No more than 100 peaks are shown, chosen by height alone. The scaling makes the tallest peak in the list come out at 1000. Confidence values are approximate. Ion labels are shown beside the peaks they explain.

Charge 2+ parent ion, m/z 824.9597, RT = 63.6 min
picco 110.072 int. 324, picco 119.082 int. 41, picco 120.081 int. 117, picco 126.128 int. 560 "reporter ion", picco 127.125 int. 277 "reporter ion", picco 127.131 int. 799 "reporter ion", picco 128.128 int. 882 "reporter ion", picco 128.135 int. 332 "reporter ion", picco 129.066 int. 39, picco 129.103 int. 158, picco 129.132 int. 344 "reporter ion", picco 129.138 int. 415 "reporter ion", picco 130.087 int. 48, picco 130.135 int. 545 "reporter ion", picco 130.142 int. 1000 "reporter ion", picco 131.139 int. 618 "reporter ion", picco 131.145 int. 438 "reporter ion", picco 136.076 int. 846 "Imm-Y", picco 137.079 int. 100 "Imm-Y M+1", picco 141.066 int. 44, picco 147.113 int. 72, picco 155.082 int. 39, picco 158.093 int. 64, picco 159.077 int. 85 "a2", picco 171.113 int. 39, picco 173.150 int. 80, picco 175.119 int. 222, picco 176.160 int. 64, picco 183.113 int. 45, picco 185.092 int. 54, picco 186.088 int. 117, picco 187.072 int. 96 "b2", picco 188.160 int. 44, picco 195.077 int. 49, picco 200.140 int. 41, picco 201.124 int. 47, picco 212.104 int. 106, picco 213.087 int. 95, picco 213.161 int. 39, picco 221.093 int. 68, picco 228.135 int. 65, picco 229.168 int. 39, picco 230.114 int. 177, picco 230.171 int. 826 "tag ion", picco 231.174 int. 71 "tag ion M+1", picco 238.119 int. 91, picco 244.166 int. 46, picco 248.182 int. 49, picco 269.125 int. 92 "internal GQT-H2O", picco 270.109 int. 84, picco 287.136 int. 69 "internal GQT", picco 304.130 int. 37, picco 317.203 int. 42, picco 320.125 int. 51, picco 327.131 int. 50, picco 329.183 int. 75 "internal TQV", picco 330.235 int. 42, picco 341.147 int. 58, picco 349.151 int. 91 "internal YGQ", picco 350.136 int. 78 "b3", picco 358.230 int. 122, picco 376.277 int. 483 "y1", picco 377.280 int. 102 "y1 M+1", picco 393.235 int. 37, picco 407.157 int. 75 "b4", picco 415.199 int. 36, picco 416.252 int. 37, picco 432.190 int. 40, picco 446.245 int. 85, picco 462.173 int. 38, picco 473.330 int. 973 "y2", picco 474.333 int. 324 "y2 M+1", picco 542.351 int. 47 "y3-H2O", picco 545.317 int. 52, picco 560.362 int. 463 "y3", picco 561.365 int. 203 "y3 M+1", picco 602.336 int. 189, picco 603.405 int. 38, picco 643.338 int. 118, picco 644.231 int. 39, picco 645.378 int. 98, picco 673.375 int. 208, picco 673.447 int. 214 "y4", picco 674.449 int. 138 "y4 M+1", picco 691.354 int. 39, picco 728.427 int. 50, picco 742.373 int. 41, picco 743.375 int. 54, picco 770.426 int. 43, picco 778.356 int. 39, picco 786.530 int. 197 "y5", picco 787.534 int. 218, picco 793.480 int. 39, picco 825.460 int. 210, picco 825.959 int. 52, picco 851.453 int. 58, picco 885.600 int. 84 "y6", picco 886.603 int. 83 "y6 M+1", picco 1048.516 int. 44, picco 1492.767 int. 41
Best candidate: DAYGQTQVLLSPK(tmt) [near certain]
PTMs: a TMT 6/10/11-plex tag on K13; Chemical formula: C71[13C]4H122N17[15N]O23; Intensity explained: 71%; Cleavages seen: 9 of 12; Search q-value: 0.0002; Source protein: Aspartyl-tRNA synthetase, mitochondrial, isoform D (AspRS-m, M9PDL2); Location: 497-509; Precursor neutral mass: 1647.905 Da

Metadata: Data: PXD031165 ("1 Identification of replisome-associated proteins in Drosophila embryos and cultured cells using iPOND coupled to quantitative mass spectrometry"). Origin (species): Drosophila melanogaster. Conditions of this sample: extract: iPOND streptavidin pull-down of EdU-labelled nascent chromatin; multiplexed conditions: EdU pulse and thymidine chase replicates. The proteins had been digested by trypsin. Fragmentation type: HCD.